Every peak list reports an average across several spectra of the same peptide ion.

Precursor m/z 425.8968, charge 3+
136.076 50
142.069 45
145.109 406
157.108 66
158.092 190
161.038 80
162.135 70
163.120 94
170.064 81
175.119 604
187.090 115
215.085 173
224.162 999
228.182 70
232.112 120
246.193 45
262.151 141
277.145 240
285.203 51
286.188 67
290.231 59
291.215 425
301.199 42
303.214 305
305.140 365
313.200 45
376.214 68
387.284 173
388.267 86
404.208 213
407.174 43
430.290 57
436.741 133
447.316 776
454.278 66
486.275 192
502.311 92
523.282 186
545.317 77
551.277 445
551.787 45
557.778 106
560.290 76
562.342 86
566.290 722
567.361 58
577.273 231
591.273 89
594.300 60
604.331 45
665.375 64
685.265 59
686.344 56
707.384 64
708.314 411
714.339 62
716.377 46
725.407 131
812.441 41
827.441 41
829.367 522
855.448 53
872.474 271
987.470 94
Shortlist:
  [iTRAQ4plex]-C[Carbamidomethyl]VFYDK[iTRAQ4plex]R [confident]
Modified residues: an iTRAQ 4-plex tag on the N-terminus, carbamidomethylation on C1 and an iTRAQ 4-plex tag on K6 | Elemental formula: C52[13C]6H90N14[15N]2O14S | Theoretical neutral mass: 1274.6685 Da | Intensity explained: 57% | Bonds covered: 6 of 6 | Residues the ladder does not order: none
Peak assignments: 136.076 (immonium Y), 145.109 (tag ion), 157.108 (y1-H2O), 158.092 (y1-NH3), 175.119 (y1), 224.162 (y2++), 277.145 (a1), 305.140 (b1), 376.214 (a2), 404.208 (b2), 430.290 (y2-NH3), 436.741 (y5++), 447.316 (y2), 486.275 (y6++), 523.282 (a3), 545.317 (y3-NH3), 551.277 (b3), 562.342 (y3), 686.344 (a4), 714.339 (b4), 725.407 (y4), 829.367 (b5), 855.448 (y5-NH3), 872.474 (y5)

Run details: The sample under study is from Plasmodium falciparum. Fragmentation was carried out by HCD.